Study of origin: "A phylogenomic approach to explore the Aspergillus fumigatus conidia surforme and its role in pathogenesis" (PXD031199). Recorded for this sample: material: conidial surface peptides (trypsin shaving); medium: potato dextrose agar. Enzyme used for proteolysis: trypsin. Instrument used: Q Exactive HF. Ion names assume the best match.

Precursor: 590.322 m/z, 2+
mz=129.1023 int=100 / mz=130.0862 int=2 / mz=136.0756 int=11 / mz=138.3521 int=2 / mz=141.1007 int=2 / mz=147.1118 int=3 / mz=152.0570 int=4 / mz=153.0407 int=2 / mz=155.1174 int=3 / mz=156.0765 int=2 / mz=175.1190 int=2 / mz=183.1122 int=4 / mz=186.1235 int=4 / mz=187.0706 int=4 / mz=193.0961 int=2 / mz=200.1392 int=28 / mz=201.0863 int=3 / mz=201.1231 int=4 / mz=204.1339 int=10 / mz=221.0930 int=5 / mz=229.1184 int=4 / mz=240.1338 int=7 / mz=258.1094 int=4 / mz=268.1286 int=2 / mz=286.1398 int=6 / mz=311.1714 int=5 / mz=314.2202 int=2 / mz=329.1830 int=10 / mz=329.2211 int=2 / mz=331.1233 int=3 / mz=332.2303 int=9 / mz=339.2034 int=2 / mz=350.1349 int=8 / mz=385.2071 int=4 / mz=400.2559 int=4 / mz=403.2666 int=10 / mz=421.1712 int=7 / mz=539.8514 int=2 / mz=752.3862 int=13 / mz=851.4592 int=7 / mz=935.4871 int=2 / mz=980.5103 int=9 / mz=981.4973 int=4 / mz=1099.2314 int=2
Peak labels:
y1	147.1118
y2	204.1339
y3	332.2303
y4	403.2666
y7	752.3862
y8	851.4592
y9	980.5103
b2	200.1392
b3	329.1830
y1-H2O	129.1023
y1-NH3	130.0862
y2-H2O	186.1235
y3-H2O	314.2202
b2-NH3	183.1122
b3-H2O	311.1714
int GEA	258.1094
int YGE	350.1349
int YGEA	421.1712
immonium Y	136.0756
Likeliest peptide: AKEVYGEAKGK [99%]
PTMs: none
Monoisotopic mass: 1178.6295 Da
Bonds covered: 7 of 10
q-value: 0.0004
Residues the ladder does not order: A1-K2, Y5-E7